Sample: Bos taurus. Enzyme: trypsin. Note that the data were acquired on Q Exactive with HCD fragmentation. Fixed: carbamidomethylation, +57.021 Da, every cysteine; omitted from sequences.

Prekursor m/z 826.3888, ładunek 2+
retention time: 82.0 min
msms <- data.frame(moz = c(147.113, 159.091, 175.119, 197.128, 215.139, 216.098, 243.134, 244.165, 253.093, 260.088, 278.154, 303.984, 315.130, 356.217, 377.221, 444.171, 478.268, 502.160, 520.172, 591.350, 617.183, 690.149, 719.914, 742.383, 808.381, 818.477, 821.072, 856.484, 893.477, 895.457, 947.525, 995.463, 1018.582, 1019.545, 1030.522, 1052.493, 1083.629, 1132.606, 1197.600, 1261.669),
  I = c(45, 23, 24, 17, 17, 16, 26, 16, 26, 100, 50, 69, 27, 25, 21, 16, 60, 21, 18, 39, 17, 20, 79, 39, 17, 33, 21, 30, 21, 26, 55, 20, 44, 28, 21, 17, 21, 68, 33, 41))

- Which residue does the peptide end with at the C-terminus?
  K (lysine).

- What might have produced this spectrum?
  SGDMENAENILTVMK [0.99]

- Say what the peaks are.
  147.11 -> y1; 197.13 -> int(LT-18); 215.14 -> int(LT); 260.09 -> b3; 278.15 -> y2; 315.13 -> int(ENA); 377.22 -> y3; 444.17 -> int(ENAE); 478.27 -> y4; 502.16 -> b5-18; 520.17 -> b5; 591.35 -> y5; 617.18 -> b6-17; 818.48 -> y7; 947.53 -> y8; 1132.61 -> y10

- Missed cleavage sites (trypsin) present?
  No missed sites.

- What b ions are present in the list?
  b3 and b5.